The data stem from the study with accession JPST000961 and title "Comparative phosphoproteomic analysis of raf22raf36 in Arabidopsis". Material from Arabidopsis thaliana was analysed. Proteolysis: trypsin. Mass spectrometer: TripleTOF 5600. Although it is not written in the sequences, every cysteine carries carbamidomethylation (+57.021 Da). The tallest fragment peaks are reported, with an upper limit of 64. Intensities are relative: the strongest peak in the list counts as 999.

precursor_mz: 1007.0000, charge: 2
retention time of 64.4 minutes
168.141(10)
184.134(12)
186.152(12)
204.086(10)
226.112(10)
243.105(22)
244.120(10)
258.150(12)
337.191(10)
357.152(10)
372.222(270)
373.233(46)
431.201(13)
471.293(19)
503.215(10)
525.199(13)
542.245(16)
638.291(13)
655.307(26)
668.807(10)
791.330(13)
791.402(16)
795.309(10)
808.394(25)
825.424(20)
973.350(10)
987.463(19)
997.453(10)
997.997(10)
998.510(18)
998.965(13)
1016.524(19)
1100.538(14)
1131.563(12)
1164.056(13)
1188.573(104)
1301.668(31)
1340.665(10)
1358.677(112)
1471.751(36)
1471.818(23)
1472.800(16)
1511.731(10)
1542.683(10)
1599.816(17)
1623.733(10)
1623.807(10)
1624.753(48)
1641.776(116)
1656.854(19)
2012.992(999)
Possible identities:
1. NQNGQLGLGDTEDSLVPQK | 0.99
Modifications: none
Chemical formula: C83H137N25O33
Calculated monoisotopic mass: 2011.9811 Da
Mass error: +2.2 ppm
Backbone bonds with an ion: 11 of 18
Protein match: Ultraviolet-B receptor UVR8 (UVR8, Q9FN03)
Residues the ladder does not order: N1-Q2, T11-L15, P17-K19
Ions assigned:
  372.222 y3
  471.293 y4
  1016.524 y9
  1131.563 y10
  1188.573 y11
  1301.668 y12
  1358.677 y13
  1471.751 y14
  1599.816 y15
  1656.854 y16
  243.105 b2
  357.152 b3
  655.307 b6
  825.424 b8
  997.453 b10
  1542.683 b15
  1641.776 b16
  258.150 y2-NH3
  998.510 y9-H2O
  1340.665 y13-H2O
  791.402 y15-H2O(2+)
  525.199 b5-NH3
  638.291 b6-NH3
  808.394 b8-NH3
  1623.733 b16-H2O
  1624.753 b16-NH3
  997.997 p-H2O(2+)
  2012.992 p